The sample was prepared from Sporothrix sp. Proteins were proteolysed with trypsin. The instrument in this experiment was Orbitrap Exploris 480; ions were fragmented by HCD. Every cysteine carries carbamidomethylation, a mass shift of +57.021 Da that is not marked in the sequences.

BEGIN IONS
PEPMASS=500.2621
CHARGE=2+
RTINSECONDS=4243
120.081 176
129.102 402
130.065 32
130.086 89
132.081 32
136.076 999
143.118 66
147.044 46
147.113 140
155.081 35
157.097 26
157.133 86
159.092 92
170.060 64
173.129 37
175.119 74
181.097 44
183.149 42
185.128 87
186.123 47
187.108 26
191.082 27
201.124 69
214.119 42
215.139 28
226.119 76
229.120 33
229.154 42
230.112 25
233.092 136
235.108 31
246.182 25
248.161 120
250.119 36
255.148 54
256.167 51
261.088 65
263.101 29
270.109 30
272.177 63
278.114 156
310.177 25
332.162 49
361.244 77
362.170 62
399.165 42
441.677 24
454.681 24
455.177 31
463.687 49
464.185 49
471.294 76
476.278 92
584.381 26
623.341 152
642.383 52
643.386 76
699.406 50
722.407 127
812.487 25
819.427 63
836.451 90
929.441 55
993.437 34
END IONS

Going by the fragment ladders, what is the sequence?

The precursor at m/z 500.2621 with charge 2+ has a neutral mass of 998.510 Da.

y ions, from the C-terminus, starting at water plus a proton (19.018):
y1 147.113: +128.095 = K
y2 248.161: +101.048 = T
y3 361.244: +113.083 = L/I
y5 623.341: +262.097 = a gap (could be D + F, or M + M, in either order)
y6 722.407: +99.066 = V
y7 836.451: +114.044 = N
Interval from the last y ion to the full peptide (MH+): 163.07 = Y

Reading, N- to C-terminus: YNV{262.097}LTK (unresolved stretches are given as masses). I and L are not distinguished.

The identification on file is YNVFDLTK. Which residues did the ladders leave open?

262.097: FD, 262.095 by calculation
The peptide's calculated mass is 998.507 Da.

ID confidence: very high, 99%
Identified fragments: F immonium at 120.081, y1-H2O at 129.102, y1-NH3 at 130.086, Y immonium at 136.076, y1 at 147.113, int(NV-CO) at 186.123, int(DL-CO) at 201.124, int(NV) at 214.119, int(LT) at 215.139, int(DL) at 229.120, int(FD-CO) at 235.108, y2 at 248.161, a2 at 250.119, b2-NH3 at 261.088, int(FD) at 263.101, b2 at 278.114, y3 at 361.244, int(VFD) at 362.170, y5 at 623.341, y6 at 722.407, y7-NH3 at 819.427, y7 at 836.451